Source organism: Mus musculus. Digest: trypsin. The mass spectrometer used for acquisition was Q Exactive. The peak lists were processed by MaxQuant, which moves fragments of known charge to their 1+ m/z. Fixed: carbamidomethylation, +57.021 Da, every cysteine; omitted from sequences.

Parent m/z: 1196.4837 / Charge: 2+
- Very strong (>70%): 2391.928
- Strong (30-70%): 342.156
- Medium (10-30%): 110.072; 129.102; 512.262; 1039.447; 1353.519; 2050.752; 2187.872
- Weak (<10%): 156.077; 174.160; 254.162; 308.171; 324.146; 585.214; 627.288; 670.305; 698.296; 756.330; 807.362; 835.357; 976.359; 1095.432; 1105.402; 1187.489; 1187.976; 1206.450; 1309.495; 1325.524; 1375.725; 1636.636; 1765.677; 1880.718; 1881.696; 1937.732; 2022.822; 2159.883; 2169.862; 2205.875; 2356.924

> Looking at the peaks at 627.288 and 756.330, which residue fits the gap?
The gap comes to 129.042. The residue that fits is glutamate (E), residue mass 129.043.

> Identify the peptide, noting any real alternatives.
RPSECGCEETFPGEEDGLHW
Assignment confidence: 99%
Other contenders: n/a

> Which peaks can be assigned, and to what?
342.156 = y2, 110.072 = immonium H, 1353.519 = b11, 1039.447 = y9, 2187.872 = b19, 512.262 = y4, 1187.976 = p-NH3^2, 1325.524 = a11, 1187.489 = p-H2O^2, 2159.883 = a19, 1880.718 = b16, 324.146 = y2-H2O, 1636.636 = b14, 254.162 = b2, 1206.450 = b10, 308.171 = internal GLH, 1105.402 = b9, 627.288 = y5, 2169.862 = b19-H2O, 756.330 = y6, 1765.677 = b15, 976.359 = b8, 1937.732 = b17, 585.214 = internal PGEEDG

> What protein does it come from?
Adipogenin (Adig, Q8R400), residues 61 to 80.

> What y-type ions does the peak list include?
y2, y4, y5, y6 and y9.

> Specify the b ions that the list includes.
b2, b8, b9, b10, b11, b14, b15, b16, b17 and b19.

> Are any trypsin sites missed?
Zero missed sites.